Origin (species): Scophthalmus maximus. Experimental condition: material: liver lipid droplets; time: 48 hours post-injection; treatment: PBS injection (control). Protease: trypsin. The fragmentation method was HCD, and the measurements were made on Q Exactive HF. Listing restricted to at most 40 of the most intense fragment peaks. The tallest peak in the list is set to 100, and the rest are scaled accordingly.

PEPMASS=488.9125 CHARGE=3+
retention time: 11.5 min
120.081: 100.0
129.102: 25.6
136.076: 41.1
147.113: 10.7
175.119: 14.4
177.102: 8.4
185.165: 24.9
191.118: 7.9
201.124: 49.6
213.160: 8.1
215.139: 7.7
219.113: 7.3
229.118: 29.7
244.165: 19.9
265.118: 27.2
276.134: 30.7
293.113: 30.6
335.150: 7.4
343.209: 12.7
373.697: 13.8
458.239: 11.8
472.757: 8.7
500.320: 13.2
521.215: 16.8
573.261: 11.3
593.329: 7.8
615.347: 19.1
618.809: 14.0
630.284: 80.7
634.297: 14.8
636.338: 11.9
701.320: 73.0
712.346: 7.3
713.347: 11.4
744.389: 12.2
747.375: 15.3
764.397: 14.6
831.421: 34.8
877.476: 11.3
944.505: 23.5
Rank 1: VEYELSEDGAKPK, 99%
Modifications: none
Chemical formula: C64H101N15O24
Theoretical neutral mass: 1463.7144 Da
Error: +0.9 ppm
Intensity explained: 34%
Observed mass: 1463.716 Da
Order not fixed by the main ion series: V1-E2, Y3-E4, G9-K11
Annotation: 129.10 y_1-H2O; 136.08 imm Y; 147.11 y_1; 201.12 a_2; 229.12 b_2; 244.17 y_2; 472.76 y_9^2+; 500.32 y_5; 615.35 y_6; 618.81 y_11^2+; 744.39 y_7; 831.42 y_8; 944.51 y_9